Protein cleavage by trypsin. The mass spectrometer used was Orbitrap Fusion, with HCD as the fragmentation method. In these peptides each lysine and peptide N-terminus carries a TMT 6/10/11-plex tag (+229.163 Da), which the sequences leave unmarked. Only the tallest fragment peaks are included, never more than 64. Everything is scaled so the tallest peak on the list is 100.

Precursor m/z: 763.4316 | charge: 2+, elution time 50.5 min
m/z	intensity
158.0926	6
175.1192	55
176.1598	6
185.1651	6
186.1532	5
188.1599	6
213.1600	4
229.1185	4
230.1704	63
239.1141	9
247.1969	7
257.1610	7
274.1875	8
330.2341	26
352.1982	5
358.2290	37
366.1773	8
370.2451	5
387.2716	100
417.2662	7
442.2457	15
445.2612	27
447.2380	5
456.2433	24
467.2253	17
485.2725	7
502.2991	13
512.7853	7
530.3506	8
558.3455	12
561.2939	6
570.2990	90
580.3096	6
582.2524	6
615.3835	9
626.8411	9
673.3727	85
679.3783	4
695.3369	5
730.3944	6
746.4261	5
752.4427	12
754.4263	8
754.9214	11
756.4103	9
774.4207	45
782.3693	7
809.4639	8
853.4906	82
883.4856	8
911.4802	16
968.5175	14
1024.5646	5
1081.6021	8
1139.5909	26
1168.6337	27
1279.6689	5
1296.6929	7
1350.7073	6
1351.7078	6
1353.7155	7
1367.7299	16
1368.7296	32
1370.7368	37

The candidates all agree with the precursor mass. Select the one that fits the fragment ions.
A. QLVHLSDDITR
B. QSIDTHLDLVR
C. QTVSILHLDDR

Pick B, QSIDTHLDLVR. Matched b and y fragment ions: 3 for A, 22 for B and 5 for C.

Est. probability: 0.99
Fragment ions: 387.2716 = y3; 570.2990 = b8²⁺; 673.3727 = b4; 853.4906 = y7; 230.1704 = cleaved tag; 175.1192 = y1; 774.4207 = b5; 358.2290 = b1; 1168.6337 = y10; 445.2612 = b2; 330.2341 = a1; 1139.5909 = b8; 456.2433 = b6²⁺; 467.2253 = int(IDTH); 911.4802 = b6; 968.5175 = y8; 502.2991 = y4; 752.4427 = y6; 558.3455 = b3; 754.9214 = prec-NH3²⁺; 756.4103 = b5-H2O; 626.8411 = b9²⁺; 239.1141 = int(TH); 615.3835 = y5; 366.1773 = int(HLD); 754.4263 = prec-H2O²⁺; 1081.6021 = y9; 530.3506 = a3; 274.1875 = y2; 883.4856 = a6; 417.2662 = a2; 257.1610 = y2-NH3; 485.2725 = y4-NH3; 512.7853 = b7²⁺; 158.0926 = y1-NH3; 185.1651 = int(LV-CO); 561.2939 = b8-H2O²⁺; 447.2380 = b6-H2O²⁺; 1024.5646 = b7; 352.1982 = int(THL); 746.4261 = a5; 370.2451 = y3-NH3; 229.1185 = int(ID); 213.1600 = int(LV)